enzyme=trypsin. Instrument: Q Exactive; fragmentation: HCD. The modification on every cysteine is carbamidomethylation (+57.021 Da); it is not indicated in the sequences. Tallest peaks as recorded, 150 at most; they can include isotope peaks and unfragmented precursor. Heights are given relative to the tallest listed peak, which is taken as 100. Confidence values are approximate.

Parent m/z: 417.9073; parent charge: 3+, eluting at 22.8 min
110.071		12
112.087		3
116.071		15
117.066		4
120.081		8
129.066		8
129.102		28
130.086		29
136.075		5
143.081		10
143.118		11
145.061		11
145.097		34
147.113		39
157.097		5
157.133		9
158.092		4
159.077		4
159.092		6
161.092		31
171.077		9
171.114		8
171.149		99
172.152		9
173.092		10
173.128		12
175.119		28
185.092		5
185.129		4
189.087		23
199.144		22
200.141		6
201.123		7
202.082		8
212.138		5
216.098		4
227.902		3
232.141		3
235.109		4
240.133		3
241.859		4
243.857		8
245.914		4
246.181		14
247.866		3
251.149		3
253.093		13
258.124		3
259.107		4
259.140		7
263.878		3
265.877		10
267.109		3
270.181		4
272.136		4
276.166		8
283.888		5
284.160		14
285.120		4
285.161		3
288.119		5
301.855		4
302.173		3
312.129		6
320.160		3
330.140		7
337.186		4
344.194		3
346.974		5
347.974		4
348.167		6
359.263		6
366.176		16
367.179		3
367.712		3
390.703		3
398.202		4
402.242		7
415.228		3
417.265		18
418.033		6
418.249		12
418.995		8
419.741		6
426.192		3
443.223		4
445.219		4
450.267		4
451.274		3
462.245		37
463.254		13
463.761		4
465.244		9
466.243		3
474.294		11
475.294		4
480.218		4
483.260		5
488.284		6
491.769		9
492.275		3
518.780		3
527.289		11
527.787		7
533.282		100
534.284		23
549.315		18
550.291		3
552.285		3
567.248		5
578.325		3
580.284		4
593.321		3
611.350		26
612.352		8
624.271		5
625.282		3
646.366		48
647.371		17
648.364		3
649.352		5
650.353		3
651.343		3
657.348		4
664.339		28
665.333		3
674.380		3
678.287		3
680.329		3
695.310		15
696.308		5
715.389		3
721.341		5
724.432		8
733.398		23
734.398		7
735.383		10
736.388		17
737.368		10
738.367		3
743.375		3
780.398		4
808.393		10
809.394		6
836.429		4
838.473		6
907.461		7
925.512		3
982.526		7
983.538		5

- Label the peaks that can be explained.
  171.149 → a2+
147.113 → y1+
130.086 → y1-NH3+
129.102 → y1-H2O+
611.350 → y5+
199.144 → b2+
366.176 → IHD internal
246.181 → y2+
110.071 → immonium H
474.294 → y4+
527.289 → y10++
172.152 → a2+ isotope
465.244 → HDIV internal
491.769 → y9++
724.432 → y6+
612.352 → y5+ isotope
982.526 → y9+
330.140 → AGSN internal
527.787 → y10++ isotope
838.473 → y7+
359.263 → y3+
419.741 → y7++
483.260 → y9-NH3++
983.538 → y9+ isotope
480.218 → NIHD internal
216.098 → AGS internal
475.294 → y4+ isotope
270.181 → b3+
925.512 → y8+
518.780 → y10-NH3++
492.275 → y9++ isotope
367.179 → IHD internal isotope

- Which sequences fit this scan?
  1) VVAGSNIHDIVK | 99%

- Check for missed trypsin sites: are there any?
  No missed sites.

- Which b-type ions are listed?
  b2 and b3.

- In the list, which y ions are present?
  y1, y2, y3, y4, y5, y6, y7, y8, y9 and y10.

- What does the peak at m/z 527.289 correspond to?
  The ion at m/z 527.289 is y10++, corresponding to the last 10 residues (AGSNIHDIVK), charge 2+.